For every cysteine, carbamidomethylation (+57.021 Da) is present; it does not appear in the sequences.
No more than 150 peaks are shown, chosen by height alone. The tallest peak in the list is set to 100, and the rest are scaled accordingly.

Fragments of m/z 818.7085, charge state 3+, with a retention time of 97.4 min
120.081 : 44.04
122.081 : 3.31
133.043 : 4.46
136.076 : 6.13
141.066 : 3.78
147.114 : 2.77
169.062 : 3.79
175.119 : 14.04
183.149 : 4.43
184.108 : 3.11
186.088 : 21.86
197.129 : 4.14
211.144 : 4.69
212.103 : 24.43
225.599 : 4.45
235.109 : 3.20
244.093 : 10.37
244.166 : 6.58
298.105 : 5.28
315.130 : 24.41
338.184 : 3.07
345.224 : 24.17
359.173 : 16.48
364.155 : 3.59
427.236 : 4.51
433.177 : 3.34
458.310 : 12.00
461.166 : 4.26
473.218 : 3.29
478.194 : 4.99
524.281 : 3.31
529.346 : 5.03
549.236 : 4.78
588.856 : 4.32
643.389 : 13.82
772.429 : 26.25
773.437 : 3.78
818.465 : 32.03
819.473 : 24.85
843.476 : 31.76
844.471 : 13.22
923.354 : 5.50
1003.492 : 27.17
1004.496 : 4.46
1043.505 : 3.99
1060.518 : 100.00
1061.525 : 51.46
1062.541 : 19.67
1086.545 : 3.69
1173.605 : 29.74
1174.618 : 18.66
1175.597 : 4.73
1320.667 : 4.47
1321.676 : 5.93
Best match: ANEYAEMNPNFLGCAENALGIR [99%]
Elemental formula: C104H160N30O35S2
Neutral mass: 2453.104 Da
Order not shown by the fragments: A1-N2, E6-N8, P9-N10, G20-I21
Marked peaks: [(175.119, "y1"), (345.224, "y3"), (458.310, "y4"), (529.346, "y5"), (643.389, "y6"), (772.429, "y7"), (843.476, "y8"), (1003.492, "y9"), (1060.518, "y10"), (1173.605, "y11"), (1320.667, "y12"), (186.088, "b2"), (315.130, "b3"), (478.194, "b4"), (549.236, "b5"), (923.354, "b8"), (1043.505, "y10-NH3"), (169.062, "b2-NH3"), (298.105, "b3-NH3"), (461.166, "b4-NH3"), (184.108, "int. NP-CO"), (212.103, "int. NP"), (235.109, "int. YA"), (244.093, "int. NE"), (359.173, "int. PNF"), (473.218, "int. NPNF"), (120.081, "imm F"), (133.043, "imm C(cam)"), (136.076, "imm Y"), (773.437, "y7 isotope"), (1004.496, "y9 isotope"), (1061.525, "y10 isotope"), (1174.618, "y11 isotope"), (1321.676, "y12 isotope")]

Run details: Sample: Solanum lycopersicum. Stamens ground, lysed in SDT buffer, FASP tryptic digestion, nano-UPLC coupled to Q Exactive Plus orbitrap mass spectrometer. The protease used was trypsin.